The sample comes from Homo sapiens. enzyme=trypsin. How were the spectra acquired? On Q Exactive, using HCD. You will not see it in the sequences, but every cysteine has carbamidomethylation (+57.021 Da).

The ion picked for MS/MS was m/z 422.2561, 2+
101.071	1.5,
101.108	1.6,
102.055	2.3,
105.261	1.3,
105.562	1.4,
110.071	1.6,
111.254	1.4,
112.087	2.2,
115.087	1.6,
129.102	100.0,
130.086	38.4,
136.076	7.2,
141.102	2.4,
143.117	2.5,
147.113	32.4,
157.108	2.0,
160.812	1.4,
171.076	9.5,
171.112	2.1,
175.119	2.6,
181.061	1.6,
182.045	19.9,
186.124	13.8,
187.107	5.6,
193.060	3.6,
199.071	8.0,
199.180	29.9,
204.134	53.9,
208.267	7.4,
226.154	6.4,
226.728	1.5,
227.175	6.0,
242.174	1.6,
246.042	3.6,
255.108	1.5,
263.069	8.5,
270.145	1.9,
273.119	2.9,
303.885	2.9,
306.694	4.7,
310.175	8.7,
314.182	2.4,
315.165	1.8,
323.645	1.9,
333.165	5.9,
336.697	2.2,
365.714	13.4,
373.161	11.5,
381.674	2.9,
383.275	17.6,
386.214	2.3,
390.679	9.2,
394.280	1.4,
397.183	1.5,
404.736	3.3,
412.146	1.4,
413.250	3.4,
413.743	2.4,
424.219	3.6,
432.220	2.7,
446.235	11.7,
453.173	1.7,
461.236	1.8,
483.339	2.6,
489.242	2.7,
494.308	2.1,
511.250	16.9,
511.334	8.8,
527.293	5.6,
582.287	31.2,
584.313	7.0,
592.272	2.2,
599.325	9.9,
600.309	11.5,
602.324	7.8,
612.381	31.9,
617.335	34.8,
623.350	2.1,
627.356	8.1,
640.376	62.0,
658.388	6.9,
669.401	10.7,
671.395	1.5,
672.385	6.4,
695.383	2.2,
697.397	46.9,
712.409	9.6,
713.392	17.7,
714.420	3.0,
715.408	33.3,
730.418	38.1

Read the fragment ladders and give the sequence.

Precursor m/z 422.2561, charge 2+, neutral mass 842.498 Da.

Start at 19.018 (water plus a proton) and follow the y series from the C-terminus:
y1 147.113: +128.095 = K
y2 204.134: +57.021 = G
y4 461.236: +257.102 = maybe A + W, or C(+57.02) + P, or E + Q; order not shown
y5 617.335: +156.099 = R
y6 730.418: +113.083 = L/I
The last y ion falls 113.09 short of MH+, which corresponds to L/I

b series, N-terminal end first, starting from the mass of a proton (1.007):
b2 227.175: +226.168 = possibly L/I + L/I
b3 383.275: +156.100 = R
b4 511.334: +128.059 = Q
b5 640.376: +129.042 = E
b6 697.397: +57.021 = G
From the end of the b ladder to the whole peptide (MH+, less water): 128.10 = K

The peptide that matches is LLRQEGK, with a calculated mass of 842.497 Da. The mass differences alone cannot distinguish L from I.

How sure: secure, 99%
Marked peaks:
m/z 101.071: immonium Q
m/z 101.108: immonium K
m/z 102.055: immonium E
m/z 112.087: immonium R-NH3
m/z 129.102: y1-H2O
m/z 130.086: y1-NH3
m/z 147.113: y1
m/z 186.124: y2-H2O
m/z 187.107: y2-NH3
m/z 199.180: a2
m/z 204.134: y2
m/z 227.175: b2
m/z 315.165: y3-H2O
m/z 365.714: y6^2+
m/z 383.275: b3
m/z 413.250: prec-H2O^2+
m/z 413.743: prec-NH3^2+
m/z 461.236: y4
m/z 483.339: a4
m/z 494.308: b4-NH3
m/z 511.334: b4
m/z 527.293: internal LRQE
m/z 599.325: y5-H2O
m/z 600.309: y5-NH3
m/z 612.381: a5
m/z 617.335: y5
m/z 623.350: b5-NH3
m/z 640.376: b5
m/z 669.401: a6
m/z 697.397: b6
m/z 712.409: y6-H2O
m/z 713.392: y6-NH3
m/z 730.418: y6